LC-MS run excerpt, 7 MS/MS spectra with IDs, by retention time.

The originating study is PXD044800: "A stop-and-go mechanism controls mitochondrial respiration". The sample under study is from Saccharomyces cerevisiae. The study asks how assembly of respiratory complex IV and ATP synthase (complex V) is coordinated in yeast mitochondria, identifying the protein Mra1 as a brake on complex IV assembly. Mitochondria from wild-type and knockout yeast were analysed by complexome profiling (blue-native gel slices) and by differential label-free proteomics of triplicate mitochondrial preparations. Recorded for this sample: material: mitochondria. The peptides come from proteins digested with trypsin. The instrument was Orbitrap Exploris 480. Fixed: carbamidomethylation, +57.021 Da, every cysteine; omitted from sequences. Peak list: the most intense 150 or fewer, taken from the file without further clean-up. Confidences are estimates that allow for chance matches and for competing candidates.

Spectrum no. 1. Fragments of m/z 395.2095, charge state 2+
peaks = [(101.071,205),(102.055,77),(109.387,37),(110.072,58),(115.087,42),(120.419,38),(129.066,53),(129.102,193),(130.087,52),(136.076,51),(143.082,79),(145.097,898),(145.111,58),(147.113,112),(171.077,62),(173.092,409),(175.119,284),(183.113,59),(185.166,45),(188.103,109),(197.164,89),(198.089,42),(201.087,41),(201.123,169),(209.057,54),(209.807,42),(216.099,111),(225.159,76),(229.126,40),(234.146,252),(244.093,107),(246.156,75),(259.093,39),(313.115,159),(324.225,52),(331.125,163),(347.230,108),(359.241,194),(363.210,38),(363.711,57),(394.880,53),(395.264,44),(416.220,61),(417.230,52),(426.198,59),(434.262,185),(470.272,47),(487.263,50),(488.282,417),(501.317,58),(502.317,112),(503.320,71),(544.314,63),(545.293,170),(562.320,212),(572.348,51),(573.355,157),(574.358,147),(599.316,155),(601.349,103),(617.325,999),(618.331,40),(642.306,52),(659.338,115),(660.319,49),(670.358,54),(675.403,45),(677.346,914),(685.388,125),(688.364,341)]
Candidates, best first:
1) TAEELAR [99%]
Bond coverage: 6 of 6; From protein: Thiosulfate sulfurtransferase RDL2, mitochondrial (RDL2, Q08742); Measured neutral mass: 788.404 Da
Interpreted peaks: 175.119 y_1 +R, 246.156 y_2 +A, 359.241 y_3 +L, 488.282 y_4 +E, 617.325 y_5 +E, 688.364 y_6 +A, 173.092 b_2 +TA, 470.272 y_4-H2O, 599.316 y_5-H2O, 670.358 y_6-H2O, 145.097 a_2, 201.087 int AE, 259.093 int EE, 102.055 immonium E, 618.331 y_5 isotope
Looks chimeric with: IDQSLSK (2+), giving 147.113 y_1, 234.146 y_2, 347.230 y_3, 434.262 y_4, 562.320 y_5, 677.346 y_6

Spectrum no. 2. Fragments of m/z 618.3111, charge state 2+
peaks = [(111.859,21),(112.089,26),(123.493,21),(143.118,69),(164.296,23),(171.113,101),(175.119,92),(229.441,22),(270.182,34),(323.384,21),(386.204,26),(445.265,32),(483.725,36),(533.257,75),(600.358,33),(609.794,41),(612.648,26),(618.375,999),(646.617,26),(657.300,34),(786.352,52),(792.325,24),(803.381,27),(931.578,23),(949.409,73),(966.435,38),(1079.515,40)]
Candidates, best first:
1) AVVYENDNRR [99%]
Bond coverage: 5 of 9; From protein: Large ribosomal subunit protein uL4m (YML6, P51998); Measured neutral mass: 1234.608 Da
Interpreted peaks: 175.119 y_1 +R, 445.265 y_3 +NR, 803.381 y_6 +END, 966.435 y_7 +Y, 483.725 y_7^2, 533.257 y_8^2 +V, 171.113 b_2 +AV, 270.182 b_3 +V, 657.300 y_5-NH3, 786.352 y_6-NH3, 949.409 y_7-NH3, 143.118 a_2, 609.794 precursor-NH3^2, 112.089 immonium R-NH3

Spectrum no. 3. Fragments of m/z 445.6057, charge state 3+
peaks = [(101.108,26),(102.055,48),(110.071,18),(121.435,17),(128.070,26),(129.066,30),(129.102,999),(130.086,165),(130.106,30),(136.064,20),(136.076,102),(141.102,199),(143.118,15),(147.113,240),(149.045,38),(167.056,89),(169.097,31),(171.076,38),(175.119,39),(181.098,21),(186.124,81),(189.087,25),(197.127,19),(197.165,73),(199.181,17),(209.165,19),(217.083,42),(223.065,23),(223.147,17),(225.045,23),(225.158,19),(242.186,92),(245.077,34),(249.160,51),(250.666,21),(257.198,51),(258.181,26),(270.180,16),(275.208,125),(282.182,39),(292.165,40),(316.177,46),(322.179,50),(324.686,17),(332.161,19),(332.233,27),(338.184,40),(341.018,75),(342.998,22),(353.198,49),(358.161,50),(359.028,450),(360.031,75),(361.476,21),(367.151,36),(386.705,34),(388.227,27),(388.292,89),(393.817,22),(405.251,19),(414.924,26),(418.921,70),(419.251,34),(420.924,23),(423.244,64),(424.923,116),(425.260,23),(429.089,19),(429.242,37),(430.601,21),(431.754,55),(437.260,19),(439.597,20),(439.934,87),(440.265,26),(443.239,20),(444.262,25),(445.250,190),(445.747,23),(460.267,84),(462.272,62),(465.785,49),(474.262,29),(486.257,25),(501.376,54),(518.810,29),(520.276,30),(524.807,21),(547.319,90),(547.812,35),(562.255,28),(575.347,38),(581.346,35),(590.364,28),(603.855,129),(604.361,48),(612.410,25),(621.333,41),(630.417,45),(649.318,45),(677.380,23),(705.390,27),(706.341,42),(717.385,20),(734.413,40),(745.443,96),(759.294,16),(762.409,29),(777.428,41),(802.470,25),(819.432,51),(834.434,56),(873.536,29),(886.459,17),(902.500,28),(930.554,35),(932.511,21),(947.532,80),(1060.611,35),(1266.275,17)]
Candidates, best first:
1) KAVYLISGDLKK [99%]
Bond coverage: 7 of 11; From protein: DOCK-like protein 1 (DCK1, Q06409); Measured neutral mass: 1333.795 Da
Interpreted peaks: 147.113 y_1 +K, 275.208 y_2 +K, 388.292 y_3 +L, 873.536 y_8, 518.810 y_9^2 +Y, 603.855 y_11^2 +AV, 462.272 b_4, 575.347 b_5 +L, 947.532 b_9, 474.262 b_9^2, 1060.611 b_10 +L, 129.102 y_1-H2O, 130.086 y_1-NH3, 257.198 y_2-H2O, 258.181 y_2-NH3, 282.182 b_3-NH3, 141.102 b_3-H2O^2, 101.108 a_1, 439.597 precursor-H2O^3, 439.934 precursor-NH3^3, 136.076 immonium Y, 130.106 y_1-H2O isotope, 440.265 precursor-NH3^3 isotope, 604.361 y_11^2 isotope

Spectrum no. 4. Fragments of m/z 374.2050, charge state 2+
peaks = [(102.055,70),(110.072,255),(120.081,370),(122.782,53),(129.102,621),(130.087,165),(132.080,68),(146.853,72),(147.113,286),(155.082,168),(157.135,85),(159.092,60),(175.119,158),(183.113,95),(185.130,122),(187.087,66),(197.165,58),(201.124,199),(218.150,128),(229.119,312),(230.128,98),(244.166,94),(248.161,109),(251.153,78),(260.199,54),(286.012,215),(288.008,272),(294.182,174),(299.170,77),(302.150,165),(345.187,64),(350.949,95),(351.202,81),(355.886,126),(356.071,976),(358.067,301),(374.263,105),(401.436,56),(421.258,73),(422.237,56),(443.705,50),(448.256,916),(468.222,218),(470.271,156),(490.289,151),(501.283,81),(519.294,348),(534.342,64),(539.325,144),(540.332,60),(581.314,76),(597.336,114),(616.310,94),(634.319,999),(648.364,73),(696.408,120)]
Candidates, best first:
1) IDAPGFK [99%]
Bond coverage: 6 of 6; From protein: Altered inheritance of mitochondria protein 36, mitochondrial (AIM36, Q03798); Measured neutral mass: 746.395 Da
Interpreted peaks: 147.113 y_1 +K, 294.182 y_2 +F, 351.202 y_3 +G, 448.256 y_4 +P, 519.294 y_5 +A, 634.319 y_6 +D, 229.119 b_2 +ID, 129.102 y_1-H2O, 130.087 y_1-NH3, 616.310 y_6-H2O, 201.124 a_2, 302.150 int PGF, 120.081 immonium F

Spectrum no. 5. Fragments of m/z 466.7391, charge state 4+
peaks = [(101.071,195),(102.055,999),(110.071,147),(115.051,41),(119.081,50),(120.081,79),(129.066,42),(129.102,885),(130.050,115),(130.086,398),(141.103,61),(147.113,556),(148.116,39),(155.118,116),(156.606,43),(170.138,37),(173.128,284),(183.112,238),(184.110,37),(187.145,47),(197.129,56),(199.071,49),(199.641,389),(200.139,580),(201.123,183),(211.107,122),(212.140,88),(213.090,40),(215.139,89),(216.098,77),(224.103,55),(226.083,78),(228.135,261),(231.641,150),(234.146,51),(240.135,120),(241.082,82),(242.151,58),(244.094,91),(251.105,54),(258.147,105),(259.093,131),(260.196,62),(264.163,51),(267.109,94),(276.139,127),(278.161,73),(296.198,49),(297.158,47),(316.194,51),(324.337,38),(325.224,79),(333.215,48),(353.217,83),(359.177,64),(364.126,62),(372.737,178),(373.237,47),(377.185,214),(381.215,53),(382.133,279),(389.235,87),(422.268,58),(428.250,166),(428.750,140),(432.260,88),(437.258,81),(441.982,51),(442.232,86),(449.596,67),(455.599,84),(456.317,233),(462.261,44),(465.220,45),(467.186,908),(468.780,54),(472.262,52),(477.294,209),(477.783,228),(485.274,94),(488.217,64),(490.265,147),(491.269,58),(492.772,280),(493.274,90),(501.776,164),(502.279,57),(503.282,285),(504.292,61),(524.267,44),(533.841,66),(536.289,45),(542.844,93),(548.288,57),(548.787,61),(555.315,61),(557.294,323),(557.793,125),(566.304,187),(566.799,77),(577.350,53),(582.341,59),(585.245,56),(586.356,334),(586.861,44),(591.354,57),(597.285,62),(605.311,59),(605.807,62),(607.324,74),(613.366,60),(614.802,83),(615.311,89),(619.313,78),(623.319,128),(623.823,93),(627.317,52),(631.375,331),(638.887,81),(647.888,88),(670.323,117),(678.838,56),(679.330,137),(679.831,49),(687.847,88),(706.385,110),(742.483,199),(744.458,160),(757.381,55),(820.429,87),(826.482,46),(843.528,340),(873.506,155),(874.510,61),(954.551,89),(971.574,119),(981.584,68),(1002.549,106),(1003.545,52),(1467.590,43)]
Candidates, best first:
1) M[Oxidation]KTLENEEEIKNLEK [99%]
Bond coverage: 12 of 14; From protein: Respiratory supercomplex factor 1, mitochondrial (RCF1, Q03713); Measured neutral mass: 1862.927 Da
Interpreted peaks: 147.113 y_1 +K, 389.235 y_3 +LE, 503.282 y_4 +N, 631.375 y_5 +K, 316.194 y_5^2, 744.458 y_6 +I, 372.737 y_6^2, 873.506 y_7 +E, 437.258 y_7^2, 1002.549 y_8 +E, 501.776 y_8^2, 566.304 y_9^2 +E, 623.319 y_10^2 +N, 687.847 y_11^2 +E, 276.139 b_2 +M[Oxidation]K, 377.185 b_3 +T, 490.265 b_4 +L, 619.313 b_5 +E, 129.102 y_1-H2O, 130.086 y_1-NH3, 258.147 y_2-H2O, 485.274 y_4-H2O, 613.366 y_5-H2O, 428.250 y_7-H2O^2, 492.772 y_8-H2O^2, 557.294 y_9-H2O^2, 614.802 y_10-NH3^2, 678.838 y_11-H2O^2, 679.330 y_11-NH3^2, 212.140 b_2-CH4SO, 359.177 b_3-H2O, 472.262 b_4-H2O, 555.315 b_5-CH4SO, 102.055 immonium E, 148.116 y_1 isotope, 373.237 y_6^2 isotope, 428.750 y_7-H2O^2 isotope, 491.269 b_4 isotope, 493.274 y_8-H2O^2 isotope, 502.279 y_8^2 isotope, 557.793 y_9-H2O^2 isotope, 623.823 y_10^2 isotope, 679.831 y_11-NH3^2 isotope, 874.510 y_7 isotope, 1003.545 y_8 isotope

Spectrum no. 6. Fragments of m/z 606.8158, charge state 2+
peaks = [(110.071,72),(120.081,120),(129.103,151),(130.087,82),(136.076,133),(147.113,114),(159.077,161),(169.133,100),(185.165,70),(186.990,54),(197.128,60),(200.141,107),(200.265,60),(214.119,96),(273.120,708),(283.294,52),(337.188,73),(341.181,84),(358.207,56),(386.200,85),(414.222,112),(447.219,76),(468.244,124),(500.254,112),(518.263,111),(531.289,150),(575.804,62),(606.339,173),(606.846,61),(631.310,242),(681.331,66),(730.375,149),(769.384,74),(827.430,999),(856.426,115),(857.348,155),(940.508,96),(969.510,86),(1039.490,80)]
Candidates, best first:
1) TGNLPVYSAYK [99%]
Bond coverage: 7 of 10; From protein: Large ribosomal subunit protein mL49 (IMG2, P25642); Measured neutral mass: 1211.617 Da
Interpreted peaks: 147.113 y_1 +K, 468.244 y_4 +SAY, 631.310 y_5 +Y, 730.375 y_6 +V, 827.430 y_7 +P, 414.222 y_7^2, 940.508 y_8 +L, 159.077 b_2 +TG, 273.120 b_3 +N, 386.200 b_4 +L, 129.103 y_1-H2O, 130.087 y_1-NH3, 358.207 a_4, 169.133 int PV-CO, 197.128 int PV, 518.263 int PVYSA, 136.076 immonium Y
Looks chimeric with: GGVVNM[Oxidation]EFLSTHPASTR (3+), giving 214.119 b_3, 531.289 y_5, 856.426 y_8, 969.510 y_9

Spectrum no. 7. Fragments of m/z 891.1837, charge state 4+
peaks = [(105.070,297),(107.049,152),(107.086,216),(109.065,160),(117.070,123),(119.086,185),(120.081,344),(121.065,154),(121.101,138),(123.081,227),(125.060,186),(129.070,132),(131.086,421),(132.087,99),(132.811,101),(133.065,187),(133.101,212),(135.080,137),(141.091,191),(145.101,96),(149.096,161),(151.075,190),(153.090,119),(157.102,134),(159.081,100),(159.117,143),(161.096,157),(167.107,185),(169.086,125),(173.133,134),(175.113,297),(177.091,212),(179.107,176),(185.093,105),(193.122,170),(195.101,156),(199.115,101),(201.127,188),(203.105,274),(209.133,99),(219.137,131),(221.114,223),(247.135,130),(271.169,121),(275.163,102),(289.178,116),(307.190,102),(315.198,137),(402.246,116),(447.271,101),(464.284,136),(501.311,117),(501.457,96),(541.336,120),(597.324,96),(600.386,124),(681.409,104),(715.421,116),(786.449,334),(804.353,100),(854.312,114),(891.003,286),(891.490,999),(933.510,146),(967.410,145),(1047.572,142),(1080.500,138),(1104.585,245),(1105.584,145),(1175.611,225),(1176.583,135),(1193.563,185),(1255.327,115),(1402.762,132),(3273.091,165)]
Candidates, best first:
1) EQLTNM[Oxidation]AYLLPCSM[Oxidation]FSGAIGGLAGNFADVVNIR [90%]
Bond coverage: 14 of 32; From protein: Mitochondrial dicarboxylate transporter (DIC1, Q06143); Measured neutral mass: 3560.706 Da
Interpreted peaks: 402.246 y_3 +NIR, 501.311 y_4 +V, 600.386 y_5 +V, 715.421 y_6 +D, 786.449 y_7 +A, 933.510 y_8 +F, 1047.572 y_9 +N, 1104.585 y_10 +G, 1175.611 y_11 +A, 1402.762 y_14 +GGL, 804.353 b_7, 967.410 b_8 +Y, 1080.500 b_9 +L, 1193.563 b_10 +L, 1176.583 b_10-NH3, 120.081 immonium F, 1105.584 y_10 isotope